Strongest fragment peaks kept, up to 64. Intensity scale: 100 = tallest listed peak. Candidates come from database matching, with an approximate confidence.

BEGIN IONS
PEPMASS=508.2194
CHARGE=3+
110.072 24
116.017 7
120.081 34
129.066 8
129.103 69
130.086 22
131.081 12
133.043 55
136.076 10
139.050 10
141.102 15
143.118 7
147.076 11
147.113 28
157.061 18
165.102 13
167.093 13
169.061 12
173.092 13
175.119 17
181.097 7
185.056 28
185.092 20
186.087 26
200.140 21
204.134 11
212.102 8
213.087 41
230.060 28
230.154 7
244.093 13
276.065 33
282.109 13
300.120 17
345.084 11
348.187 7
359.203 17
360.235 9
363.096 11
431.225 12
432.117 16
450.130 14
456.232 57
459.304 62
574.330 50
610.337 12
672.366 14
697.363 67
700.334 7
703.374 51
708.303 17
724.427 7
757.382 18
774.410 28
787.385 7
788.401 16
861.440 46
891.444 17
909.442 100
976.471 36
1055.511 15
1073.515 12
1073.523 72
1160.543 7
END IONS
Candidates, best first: unidentified

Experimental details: The sample was prepared from Mus musculus. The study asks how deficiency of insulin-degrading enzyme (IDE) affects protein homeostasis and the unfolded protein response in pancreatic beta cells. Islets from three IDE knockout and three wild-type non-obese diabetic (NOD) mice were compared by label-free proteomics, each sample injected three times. Sample conditions: strain: NOD; material: pancreatic islets. Digestion was done with trypsin. Measurements were performed with timsTOF as the instrument. The software merged each recognised isotope cluster into one peak at charge 1.